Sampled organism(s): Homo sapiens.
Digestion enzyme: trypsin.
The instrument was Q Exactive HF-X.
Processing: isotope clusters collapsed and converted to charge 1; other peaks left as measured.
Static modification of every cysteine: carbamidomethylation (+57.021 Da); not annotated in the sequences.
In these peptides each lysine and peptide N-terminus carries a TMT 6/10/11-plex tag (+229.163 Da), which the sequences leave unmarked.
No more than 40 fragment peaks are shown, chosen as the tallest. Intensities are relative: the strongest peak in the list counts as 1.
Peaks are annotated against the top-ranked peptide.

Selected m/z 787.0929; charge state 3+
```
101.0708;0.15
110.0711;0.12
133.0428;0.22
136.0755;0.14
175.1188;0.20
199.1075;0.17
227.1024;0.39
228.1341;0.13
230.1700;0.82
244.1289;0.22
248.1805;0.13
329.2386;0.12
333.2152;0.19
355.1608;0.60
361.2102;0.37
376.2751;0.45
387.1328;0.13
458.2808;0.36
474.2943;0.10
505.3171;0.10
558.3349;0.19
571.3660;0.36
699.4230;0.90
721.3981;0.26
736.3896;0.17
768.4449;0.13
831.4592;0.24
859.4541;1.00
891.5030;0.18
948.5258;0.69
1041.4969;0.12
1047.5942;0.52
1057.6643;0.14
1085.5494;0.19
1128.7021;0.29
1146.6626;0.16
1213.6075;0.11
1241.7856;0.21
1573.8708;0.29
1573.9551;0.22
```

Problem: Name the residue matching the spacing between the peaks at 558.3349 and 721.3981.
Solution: The gap amounts to 163.0632; the matching residue is tyrosine (Y) at residue mass 163.0633.

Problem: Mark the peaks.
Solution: imm Q (101.0708), imm C(cam) (133.0428), imm Y (136.0755), y1 (175.1188), int(PE-CO) (199.1075), int(PE) (227.1024), int(QV) (228.1341), intact tag (230.1700), b1 (329.2386), int(PEQ) (355.1608), int(CPE) (387.1328), b2 (458.2808), y5 (558.3349), b3 (571.3660), b4 (699.4230), y6 (721.3981), a5 (831.4592), b5 (859.4541), y8 (891.5030), y9 (948.5258), y10 (1047.5942), b7 (1085.5494), y11 (1146.6626), b8 (1213.6075)

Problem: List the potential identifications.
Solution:
1. VEIQCPEQVVGGIYGVLNR - secure